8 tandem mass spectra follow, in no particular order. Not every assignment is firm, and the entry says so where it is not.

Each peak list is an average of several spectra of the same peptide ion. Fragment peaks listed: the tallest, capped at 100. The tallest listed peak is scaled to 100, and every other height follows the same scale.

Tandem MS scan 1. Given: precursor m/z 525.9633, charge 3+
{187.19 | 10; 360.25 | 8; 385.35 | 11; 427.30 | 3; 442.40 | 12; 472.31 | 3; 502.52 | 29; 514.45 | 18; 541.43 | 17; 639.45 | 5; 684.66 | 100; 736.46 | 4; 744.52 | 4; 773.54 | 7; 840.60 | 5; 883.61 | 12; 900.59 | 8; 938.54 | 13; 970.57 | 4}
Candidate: AHLKPEPFDRPLR
Conf.: 0.90
Molecular formula: C72H114N22O18; Backbone bonds with an ion: 6 of 12; Order not shown by the fragments: L3-E6, F8-D9, P11-R13
Ions assigned:
| m/z | ion |
|---|---|
| 385.35 | y3 +PLR |
| 541.43 | y4 +R |
| 900.59 | y7 +PFD |
| 684.66 | y11^2 |
| 502.52 | y12^3 +H |
| 773.54 | b7 |
| 639.45 | y5-17 |
| 883.61 | y7-17 |

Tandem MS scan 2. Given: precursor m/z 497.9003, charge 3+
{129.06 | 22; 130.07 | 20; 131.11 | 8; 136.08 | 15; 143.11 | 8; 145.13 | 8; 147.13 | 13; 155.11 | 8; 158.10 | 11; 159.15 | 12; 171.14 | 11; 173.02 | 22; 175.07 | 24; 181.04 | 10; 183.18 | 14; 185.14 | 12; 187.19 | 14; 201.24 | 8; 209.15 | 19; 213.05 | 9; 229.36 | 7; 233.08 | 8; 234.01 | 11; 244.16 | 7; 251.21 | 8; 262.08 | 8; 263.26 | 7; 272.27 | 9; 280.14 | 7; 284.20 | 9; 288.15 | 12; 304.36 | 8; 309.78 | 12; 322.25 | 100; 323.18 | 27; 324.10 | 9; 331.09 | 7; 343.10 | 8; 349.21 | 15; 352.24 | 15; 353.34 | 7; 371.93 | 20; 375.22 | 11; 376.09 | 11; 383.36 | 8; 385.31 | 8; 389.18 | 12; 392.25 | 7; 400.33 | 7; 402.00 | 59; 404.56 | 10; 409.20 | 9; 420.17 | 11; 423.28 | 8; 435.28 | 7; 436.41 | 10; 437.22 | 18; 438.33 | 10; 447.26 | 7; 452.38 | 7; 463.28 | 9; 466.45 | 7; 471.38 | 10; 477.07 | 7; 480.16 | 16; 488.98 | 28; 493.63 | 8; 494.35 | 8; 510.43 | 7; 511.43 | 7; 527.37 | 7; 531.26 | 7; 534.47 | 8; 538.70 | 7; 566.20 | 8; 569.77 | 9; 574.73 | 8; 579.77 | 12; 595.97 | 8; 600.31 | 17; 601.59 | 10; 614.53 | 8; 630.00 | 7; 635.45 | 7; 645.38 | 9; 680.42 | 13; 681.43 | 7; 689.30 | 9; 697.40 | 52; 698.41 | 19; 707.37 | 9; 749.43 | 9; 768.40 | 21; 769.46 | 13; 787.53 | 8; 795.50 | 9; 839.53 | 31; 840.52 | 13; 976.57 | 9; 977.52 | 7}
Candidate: DGETLHAAPYDFR
Conf.: 0.99
Molecular formula: C66H94N18O22; Backbone bonds with an ion: 10 of 12; Order not shown by the fragments: D1-G2, T4-L5
Ions assigned:
| m/z | ion |
|---|---|
| 175.07 | y1 +R |
| 322.25 | y2 +F |
| 437.22 | y3 +D |
| 600.31 | y4 +Y |
| 697.40 | y5 +P |
| 349.21 | y5^2 |
| 768.40 | y6 +A |
| 839.53 | y7 +A |
| 976.57 | y8 +H |
| 488.98 | y8^2 |
| 595.97 | y10^2 +TL |
| 173.02 | b2 +DG |
| 158.10 | y1-17 |
| 155.11 | b2-18 |
| 145.13 | a2 |
| 375.22 | a4 |
| 420.17 | y3-17 or y7^2 |
| 136.08 | immonium Y |
| 698.41 | y5 M+1 |
| 769.46 | y6 M+1 |
| 840.52 | y7 M+1 |
| 977.52 | y8 M+1 |

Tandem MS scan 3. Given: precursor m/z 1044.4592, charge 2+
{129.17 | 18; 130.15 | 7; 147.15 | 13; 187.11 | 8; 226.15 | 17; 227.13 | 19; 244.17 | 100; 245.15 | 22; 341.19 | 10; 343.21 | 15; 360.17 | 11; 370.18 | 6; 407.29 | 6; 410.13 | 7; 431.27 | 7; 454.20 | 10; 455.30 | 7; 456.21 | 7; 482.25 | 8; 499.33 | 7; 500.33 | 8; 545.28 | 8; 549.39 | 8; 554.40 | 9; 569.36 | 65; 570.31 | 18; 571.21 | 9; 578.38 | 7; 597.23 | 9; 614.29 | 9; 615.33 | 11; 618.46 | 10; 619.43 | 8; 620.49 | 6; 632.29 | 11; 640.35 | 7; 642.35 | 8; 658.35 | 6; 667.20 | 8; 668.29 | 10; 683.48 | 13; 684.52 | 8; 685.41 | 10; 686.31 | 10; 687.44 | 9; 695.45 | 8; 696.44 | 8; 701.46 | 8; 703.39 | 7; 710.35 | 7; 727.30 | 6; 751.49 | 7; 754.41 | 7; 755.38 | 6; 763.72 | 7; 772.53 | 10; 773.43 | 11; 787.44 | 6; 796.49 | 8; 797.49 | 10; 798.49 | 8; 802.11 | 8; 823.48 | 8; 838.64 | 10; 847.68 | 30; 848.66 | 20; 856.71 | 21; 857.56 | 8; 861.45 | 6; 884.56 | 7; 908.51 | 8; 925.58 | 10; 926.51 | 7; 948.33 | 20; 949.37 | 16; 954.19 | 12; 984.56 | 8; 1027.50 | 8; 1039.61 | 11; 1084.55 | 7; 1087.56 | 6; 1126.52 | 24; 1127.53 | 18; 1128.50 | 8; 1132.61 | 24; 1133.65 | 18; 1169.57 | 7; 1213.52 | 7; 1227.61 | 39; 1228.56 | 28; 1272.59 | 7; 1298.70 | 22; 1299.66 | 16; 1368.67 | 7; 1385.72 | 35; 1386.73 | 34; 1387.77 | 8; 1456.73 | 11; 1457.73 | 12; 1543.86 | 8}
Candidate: ADEDNSASATSNQNNPEVPK
Conf.: 0.99
Molecular formula: C82H130N26O38; Backbone bonds with an ion: 16 of 19; Order not shown by the fragments: A1-D2, E3-D4, P16-E17
Ions assigned:
| m/z | ion |
|---|---|
| 147.15 | y1 +K |
| 244.17 | y2 +P |
| 343.21 | y3 +V |
| 569.36 | y5 +PE |
| 683.48 | y6 +N |
| 797.49 | y7 +N |
| 925.58 | y8 +Q |
| 1039.61 | y9 +N |
| 1126.52 | y10 +S |
| 1227.61 | y11 +T |
| 1298.70 | y12 +A |
| 1385.72 | y13 +S |
| 1456.73 | y14 +A |
| 1543.86 | y15 +S |
| 772.53 | y15^2 |
| 187.11 | b2 +AD |
| 431.27 | b4 +ED |
| 545.28 | b5 +N |
| 632.29 | b6 +S |
| 703.39 | b7 +A |
| 861.45 | b9 +SA |
| 129.17 | y1-18 |
| 226.15 | y2-18 |
| 227.13 | y2-17 |
| 454.20 | y4-18 |
| 908.51 | y8-17 |
| 1368.67 | y13-17 |
| 615.33 | b6-17 |
| 773.43 | b8-17 |
| 614.29 | b6-18 or y11^2 |
| 570.31 | y5 M+1 |
| 926.51 | y8 M+1 |
| 1127.53 | y10 M+1 |
| 1228.56 | y11 M+1 |
| 1299.66 | y12 M+1 |
| 1386.73 | y13 M+1 |
| 1457.73 | y14 M+1 |

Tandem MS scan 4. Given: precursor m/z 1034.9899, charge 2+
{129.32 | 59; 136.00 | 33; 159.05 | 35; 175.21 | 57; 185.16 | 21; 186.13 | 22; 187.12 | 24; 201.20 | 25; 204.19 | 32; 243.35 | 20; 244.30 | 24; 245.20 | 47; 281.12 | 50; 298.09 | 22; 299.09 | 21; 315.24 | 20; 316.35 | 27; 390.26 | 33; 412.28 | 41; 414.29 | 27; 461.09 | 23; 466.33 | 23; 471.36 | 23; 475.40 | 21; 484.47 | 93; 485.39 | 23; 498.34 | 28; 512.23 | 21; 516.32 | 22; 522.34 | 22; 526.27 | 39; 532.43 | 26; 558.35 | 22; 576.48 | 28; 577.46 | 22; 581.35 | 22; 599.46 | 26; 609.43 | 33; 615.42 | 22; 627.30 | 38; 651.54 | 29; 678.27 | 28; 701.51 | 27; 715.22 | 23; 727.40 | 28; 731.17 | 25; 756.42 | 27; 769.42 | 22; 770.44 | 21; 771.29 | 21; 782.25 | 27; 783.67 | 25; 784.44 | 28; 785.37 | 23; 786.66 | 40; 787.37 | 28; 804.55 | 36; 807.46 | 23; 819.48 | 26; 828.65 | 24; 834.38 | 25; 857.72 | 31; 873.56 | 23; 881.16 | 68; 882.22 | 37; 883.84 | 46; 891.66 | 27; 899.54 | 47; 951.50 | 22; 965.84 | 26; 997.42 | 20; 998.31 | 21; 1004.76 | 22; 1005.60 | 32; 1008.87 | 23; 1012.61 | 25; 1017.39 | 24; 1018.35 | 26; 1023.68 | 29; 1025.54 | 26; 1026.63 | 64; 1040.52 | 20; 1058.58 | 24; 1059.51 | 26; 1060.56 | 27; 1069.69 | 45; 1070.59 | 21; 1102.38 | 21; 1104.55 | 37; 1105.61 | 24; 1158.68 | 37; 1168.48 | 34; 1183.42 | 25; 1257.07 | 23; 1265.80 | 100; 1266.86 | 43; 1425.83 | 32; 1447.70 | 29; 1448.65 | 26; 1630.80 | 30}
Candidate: C(+57.02)HMNTC(+57.02)PVGIATQDPVLR
Conf.: 0.99
Molecular formula: C85H141N27O27S3; Backbone bonds with an ion: 12 of 17; Order not shown by the fragments: C1-H2, M3-T5, P7-V8, P15-V16
Ions assigned:
| m/z | ion |
|---|---|
| 175.21 | y1 +R |
| 484.47 | y4 +PVL |
| 599.46 | y5 +D |
| 727.40 | y6 +Q |
| 828.65 | y7 +T |
| 899.54 | y8 +A |
| 1012.61 | y9 +I |
| 1069.69 | y10 +G |
| 1265.80 | y12 +PV |
| 1425.83 | y13 +C(+57.02) |
| 298.09 | b2 +C(+57.02)H |
| 891.66 | b16^2 |
| 466.33 | y4-18 |
| 526.27 | b4-17 |
| 627.30 | b5-17 |
| 787.37 | b6-17 |
| 1040.52 | b9-17 |
| 485.39 | y4 M+1 |
| 1070.59 | y10 M+1 |
| 1266.86 | y12 M+1 |

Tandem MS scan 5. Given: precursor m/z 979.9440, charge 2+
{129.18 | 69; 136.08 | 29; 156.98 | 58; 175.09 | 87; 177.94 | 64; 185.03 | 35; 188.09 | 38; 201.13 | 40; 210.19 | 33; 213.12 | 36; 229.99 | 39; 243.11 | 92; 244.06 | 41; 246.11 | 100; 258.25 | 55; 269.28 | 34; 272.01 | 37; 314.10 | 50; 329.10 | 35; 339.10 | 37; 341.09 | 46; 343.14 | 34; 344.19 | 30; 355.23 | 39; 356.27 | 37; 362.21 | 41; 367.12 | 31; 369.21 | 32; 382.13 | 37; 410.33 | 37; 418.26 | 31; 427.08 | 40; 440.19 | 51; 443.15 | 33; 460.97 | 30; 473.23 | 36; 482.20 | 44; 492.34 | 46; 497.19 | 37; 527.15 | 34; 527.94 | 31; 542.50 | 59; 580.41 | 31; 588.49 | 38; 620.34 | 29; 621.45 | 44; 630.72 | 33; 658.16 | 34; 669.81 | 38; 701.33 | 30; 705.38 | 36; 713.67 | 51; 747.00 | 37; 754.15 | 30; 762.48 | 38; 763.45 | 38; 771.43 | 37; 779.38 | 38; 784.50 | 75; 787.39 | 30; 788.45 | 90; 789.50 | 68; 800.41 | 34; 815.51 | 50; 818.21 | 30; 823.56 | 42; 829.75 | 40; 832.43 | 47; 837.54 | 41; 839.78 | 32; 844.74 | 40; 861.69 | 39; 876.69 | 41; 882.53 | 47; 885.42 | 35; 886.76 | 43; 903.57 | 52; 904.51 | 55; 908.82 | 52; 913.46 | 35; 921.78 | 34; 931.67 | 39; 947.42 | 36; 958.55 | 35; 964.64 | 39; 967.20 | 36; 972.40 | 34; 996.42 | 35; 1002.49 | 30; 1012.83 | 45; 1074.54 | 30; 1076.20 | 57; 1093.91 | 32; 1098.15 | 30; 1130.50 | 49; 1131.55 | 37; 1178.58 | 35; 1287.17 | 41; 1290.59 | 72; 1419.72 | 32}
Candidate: AINGALEC(+57.02)GGNNPAQMN(+0.98)AR
Conf.: 0.95
Molecular formula: C77H127N27O29S2; Backbone bonds with an ion: 10 of 18; Source protein: Endochitinase B (CHIB, P29023); Protein positions: 242-260; Order not shown by the fragments: A1-I2, N3-A5, G9-N12, P13-A14, M16-N17
Ions assigned:
| m/z | ion |
|---|---|
| 175.09 | y1 +R |
| 246.11 | y2 +A |
| 492.34 | y4 +MN(+0.98) |
| 620.34 | y5 +Q |
| 788.45 | y7 +PA |
| 1130.50 | y11 |
| 1290.59 | y12 +C(+57.02) |
| 1419.72 | y13 +E |
| 185.03 | b2 +AI |
| 427.08 | b5 +NGA |
| 1131.55 | y11 M+1 |

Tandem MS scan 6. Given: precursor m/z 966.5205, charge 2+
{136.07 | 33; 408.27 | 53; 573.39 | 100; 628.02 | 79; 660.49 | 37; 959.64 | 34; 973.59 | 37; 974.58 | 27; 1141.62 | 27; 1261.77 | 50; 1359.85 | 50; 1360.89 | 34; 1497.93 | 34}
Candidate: ANLHHVWDVSIIDTAIK
Conf.: 0.60
Alternative assignments: something unlisted, 0.40
Ions assigned:
| m/z | ion |
|---|---|
| 660.49 | y6 |
| 959.64 | y9 +VSI |
| 1359.85 | y12 +VWD |
| 573.39 | b5 |
| 973.59 | b8 +VWD |
| 1141.62 | b10-18 |
| 408.27 | a4 |
| 974.58 | b8 M+1 |
| 1360.89 | y12 M+1 |

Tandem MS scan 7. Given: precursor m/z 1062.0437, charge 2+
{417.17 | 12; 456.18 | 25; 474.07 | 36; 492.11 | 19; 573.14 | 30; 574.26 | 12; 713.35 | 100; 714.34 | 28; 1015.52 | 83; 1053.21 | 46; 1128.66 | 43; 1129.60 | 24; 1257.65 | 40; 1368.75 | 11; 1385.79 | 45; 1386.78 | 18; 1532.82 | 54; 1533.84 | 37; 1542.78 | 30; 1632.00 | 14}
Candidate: EGM(+15.99)SAVFQEISSKPVTAGLR
Conf.: 0.90
Molecular formula: C91H151N25O31S; Backbone bonds with an ion: 7 of 19; Order not shown by the fragments: E1-A5, S11-K13, P14-R20
Ions assigned:
| m/z | ion |
|---|---|
| 713.35 | y7 |
| 1015.52 | y10 +SSK |
| 1128.66 | y11 +I |
| 1257.65 | y12 +E |
| 1385.79 | y13 +Q |
| 1532.82 | y14 +F |
| 1632.00 | y15 +V |
| 492.11 | b5 |
| 1368.75 | y13-17 |
| 474.07 | b5-18 |
| 573.14 | b6-18 |
| 1053.21 | precursor-18^2 |
| 574.26 | b6-18 M+1 |
| 714.34 | y7 M+1 |
| 1129.60 | y11 M+1 |
| 1386.78 | y13 M+1 |
| 1533.84 | y14 M+1 |

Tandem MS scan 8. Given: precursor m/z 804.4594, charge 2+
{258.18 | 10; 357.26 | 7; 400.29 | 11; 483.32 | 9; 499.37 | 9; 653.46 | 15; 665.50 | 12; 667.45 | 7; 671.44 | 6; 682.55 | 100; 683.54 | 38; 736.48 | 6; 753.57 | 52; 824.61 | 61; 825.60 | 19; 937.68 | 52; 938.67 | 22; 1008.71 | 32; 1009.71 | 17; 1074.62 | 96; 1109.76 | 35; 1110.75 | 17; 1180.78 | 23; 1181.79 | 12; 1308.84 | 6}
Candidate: AVEGAATALAAPPLSLR
Conf.: 0.99
Molecular formula: C71H122N20O22; Backbone bonds with an ion: 8 of 16; Order not shown by the fragments: A1-E3, G4-A5, P12-R17
Ions assigned:
| m/z | ion |
|---|---|
| 682.55 | y6 |
| 753.57 | y7 +A |
| 824.61 | y8 +A |
| 937.68 | y9 +L |
| 1008.71 | y10 +A |
| 1109.76 | y11 +T |
| 1180.78 | y12 +A |
| 1308.84 | y14 +GA |
| 499.37 | b6 |
| 671.44 | b8 +TA |
| 665.50 | y6-17 |
| 736.48 | y7-17 |
| 653.46 | b8-18 |
| 400.29 | a5 |
| 683.54 | y6 M+1 |
| 825.60 | y8 M+1 |
| 938.67 | y9 M+1 |
| 1009.71 | y10 M+1 |
| 1110.75 | y11 M+1 |
| 1181.79 | y12 M+1 |

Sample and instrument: Taxonomy: Zea mays. The fragmentation method was HCD. Fragment m/z values are accurate only to about 0.5.